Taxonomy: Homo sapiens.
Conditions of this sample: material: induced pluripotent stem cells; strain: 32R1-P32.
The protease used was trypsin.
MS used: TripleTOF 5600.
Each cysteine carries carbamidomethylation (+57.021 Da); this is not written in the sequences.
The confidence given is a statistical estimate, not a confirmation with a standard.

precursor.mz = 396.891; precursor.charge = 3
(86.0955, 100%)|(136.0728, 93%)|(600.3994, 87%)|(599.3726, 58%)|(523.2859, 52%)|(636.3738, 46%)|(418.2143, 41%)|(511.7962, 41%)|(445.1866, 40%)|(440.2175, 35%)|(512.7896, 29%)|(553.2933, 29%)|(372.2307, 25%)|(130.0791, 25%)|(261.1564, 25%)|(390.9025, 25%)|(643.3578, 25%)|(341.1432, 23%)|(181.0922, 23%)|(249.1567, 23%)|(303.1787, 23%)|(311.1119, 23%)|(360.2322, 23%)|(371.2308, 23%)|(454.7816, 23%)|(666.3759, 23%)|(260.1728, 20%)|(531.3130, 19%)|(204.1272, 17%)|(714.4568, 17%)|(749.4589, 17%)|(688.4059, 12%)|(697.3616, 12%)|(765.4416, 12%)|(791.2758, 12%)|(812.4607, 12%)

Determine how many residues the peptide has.
It contains 11 residues.

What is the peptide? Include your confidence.
AGDPVILYVNK
Conf.: 99%

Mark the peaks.
- imm. L/I, 86.0955
- imm. Y, 136.0728
- y2, 261.1564
- b4, 341.1432
- b5, 440.2175
- y4, 523.2859
- b6, 553.2933
- y5, 636.3738
- b7, 666.3759
- y6, 749.4589